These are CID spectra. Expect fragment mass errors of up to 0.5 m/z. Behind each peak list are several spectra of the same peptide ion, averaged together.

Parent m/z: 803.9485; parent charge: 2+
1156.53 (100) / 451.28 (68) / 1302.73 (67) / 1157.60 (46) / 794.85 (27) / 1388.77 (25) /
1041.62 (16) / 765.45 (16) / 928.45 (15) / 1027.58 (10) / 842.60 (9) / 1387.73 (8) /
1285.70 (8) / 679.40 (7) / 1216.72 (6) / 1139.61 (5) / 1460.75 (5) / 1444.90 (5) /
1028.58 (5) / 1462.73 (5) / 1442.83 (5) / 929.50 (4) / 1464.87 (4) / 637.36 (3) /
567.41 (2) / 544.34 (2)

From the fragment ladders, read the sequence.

Precursor record: m/z 803.9485 | charge 2+ | neutral mass 1605.882 Da.

From the C-terminus, the y series, with water plus one proton (19.018) as its origin:
y ion 679.40: +660.38 = an unassigned stretch
y ion 842.60: +163.20 = Y
y ion 1027.58: +184.98 = a gap consistent with A + N, or G + Q
What is left from the last y ion to MH+: 579.31 = a gap consistent with F + Q, or M(+15.99) + Q, after taking off the terminal +304.21

b ladder from the N-terminus, baseline proton = 1.007:
b ion 637.36: +636.35 = an unassigned stretch
b ion 765.45: +128.09 = Q
b ion 928.45: +163.00 = Y
b ion 1041.62: +113.17 = L/I
b ion 1156.53: +114.91 = D
From the final b ion to the full peptide (MH+, water subtracted): 432.35 = K(+304.21)

From b 637.36, y 1027.58 and the neutral mass: 57.04 = G

Result: [579.31 Da]GQYLDK(itraq8), incomplete where a mass is shown. I and L are not distinguished.

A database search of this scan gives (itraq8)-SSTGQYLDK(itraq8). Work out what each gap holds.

The gap of 579.31 is (itraq8)-SST, calculated 579.317.
Total: 1605.882 Da calculated, 1605.882 Da from the precursor.

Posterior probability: 99%
Peaks accounted for:
m/z 451.28: y1 or a2
m/z 637.36: b4
m/z 679.40: y3
m/z 765.45: b5
m/z 794.85: prec-H2O^2+
m/z 842.60: y4
m/z 928.45: b6
m/z 929.50: b6 M+1
m/z 1027.58: y6
m/z 1028.58: y6 M+1
m/z 1041.62: b7
m/z 1139.61: b8-NH3
m/z 1156.53: b8
m/z 1157.60: b8 M+1